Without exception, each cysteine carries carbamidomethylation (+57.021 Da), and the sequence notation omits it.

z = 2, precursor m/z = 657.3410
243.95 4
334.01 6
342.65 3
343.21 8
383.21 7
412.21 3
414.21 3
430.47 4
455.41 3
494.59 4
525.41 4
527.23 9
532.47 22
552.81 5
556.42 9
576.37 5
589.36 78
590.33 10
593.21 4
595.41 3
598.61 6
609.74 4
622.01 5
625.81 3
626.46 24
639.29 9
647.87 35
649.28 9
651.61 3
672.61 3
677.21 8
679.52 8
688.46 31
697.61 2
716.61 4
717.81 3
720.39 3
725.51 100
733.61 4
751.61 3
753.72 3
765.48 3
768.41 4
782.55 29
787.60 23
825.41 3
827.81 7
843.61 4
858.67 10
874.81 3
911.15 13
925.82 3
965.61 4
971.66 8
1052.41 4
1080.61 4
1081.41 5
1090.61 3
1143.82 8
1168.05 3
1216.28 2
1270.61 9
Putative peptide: DQVIAVVGPNSSK
Certainty: 0.99
Precursor mass error: -23.8 ppm
Backbone bonds with an ion: 7 of 12
Protein: Amino acid ABC transporter, substrate binding protein (dnl_43310, A0A975GHW3)
Residues: 97-109
Protein's organism: Desulfonema limicola
Measured neutral mass: 1312.667 Da
Peak identities: {"b(3)": 343.21, "b(5) or y(11)-18^2": 527.23, "y(5)": 532.47, "y(6)": 589.36, "y(6) isotope": 590.33, "b(6)": 626.46, "precursor-18^2": 647.87, "precursor-17^2": 649.28, "y(7)": 688.46, "a(7)": 697.61, "b(7)": 725.51, "b(8)-17": 765.48, "b(8)": 782.55, "y(8)": 787.60, "y(9)": 858.67, "a(10)": 965.61, "y(10)": 971.66, "b(11)": 1080.61}

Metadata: This sample is of Desulfonema limicola str. Jadebusen origin. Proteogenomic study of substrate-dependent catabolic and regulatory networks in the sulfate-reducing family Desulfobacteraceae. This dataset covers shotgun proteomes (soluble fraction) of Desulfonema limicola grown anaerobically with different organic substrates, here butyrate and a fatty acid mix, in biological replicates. The sample: strain: Jadebusen; material: cells; extract: whole-cell urea/thiourea lysate, tryptic in-solution digest (shotgun). The sample was digested using trypsin. Acquisition instrument: Bruker Daltonics amaZon series. Fragment masses are of low resolution, good to about 0.5 m/z.